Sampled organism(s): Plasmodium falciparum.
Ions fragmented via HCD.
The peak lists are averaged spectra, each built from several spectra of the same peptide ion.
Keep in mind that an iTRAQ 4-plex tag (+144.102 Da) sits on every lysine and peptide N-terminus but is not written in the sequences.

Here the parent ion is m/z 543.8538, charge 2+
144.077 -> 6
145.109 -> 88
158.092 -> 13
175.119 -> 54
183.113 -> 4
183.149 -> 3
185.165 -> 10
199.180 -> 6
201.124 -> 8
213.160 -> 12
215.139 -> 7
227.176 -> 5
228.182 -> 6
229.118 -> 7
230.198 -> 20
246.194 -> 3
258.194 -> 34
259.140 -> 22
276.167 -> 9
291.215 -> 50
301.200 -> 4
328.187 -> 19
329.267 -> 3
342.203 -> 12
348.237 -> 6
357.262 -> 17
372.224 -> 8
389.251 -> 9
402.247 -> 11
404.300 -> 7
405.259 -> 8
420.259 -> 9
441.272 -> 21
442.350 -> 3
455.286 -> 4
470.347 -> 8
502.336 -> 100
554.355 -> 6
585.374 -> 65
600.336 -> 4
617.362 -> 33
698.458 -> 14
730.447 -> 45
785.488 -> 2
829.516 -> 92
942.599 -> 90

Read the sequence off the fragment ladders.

The precursor appears at m/z 543.8538 with charge 2+; its neutral mass is 1085.693 Da.

From the C-terminus, the y series, with water plus one proton (19.018) as its origin:
y1 175.119: +156.101 = R
y2 276.167: +101.048 = T
y3 389.251: +113.084 = L/I
y4 502.336: +113.085 = L/I
y5 617.362: +115.026 = D
y6 730.447: +113.085 = L/I
y7 829.516: +99.069 = V
Taking the last y ion from MH+ leaves 257.18 = L/I with the terminal +144.10

b ions: N-terminus first, starting mass one proton (1.007):
b1 258.194: +257.187 = L/I with the terminal +144.10
b2 357.262: +99.068 = V
b3 470.347: +113.085 = L/I
b4 585.374: +115.027 = D
b5 698.458: +113.084 = L/I
End of the b ladder to MH+ - H2O: 370.23 = residues not identified by this step

matched_peptide = IVLDIITR; calculated_mass = 1085.693 Da. Note that the steps do not separate L from I.

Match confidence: 99%
Explained peaks: 145.11 = whole tag, 158.09 = y1-NH3, 175.12 = y1, 185.17 = internal VL-CO, 199.18 = internal II-CO, 201.12 = internal LD-CO, 213.16 = internal VL, 215.14 = internal IT, 227.18 = internal II, 229.12 = internal LD, 230.20 = a1, 258.19 = b1, 259.14 = y2-NH3, 276.17 = y2, 328.19 = internal VLD, 329.27 = a2, 342.20 = internal LDI, 357.26 = b2, 372.22 = y3-NH3, 389.25 = y3, 441.27 = internal VLDI, 442.35 = a3, 455.29 = internal LDII, 470.35 = b3, 502.34 = y4, 585.37 = b4, 600.34 = y5-NH3, 617.36 = y5, 698.46 = b5, 730.45 = y6, 829.52 = y7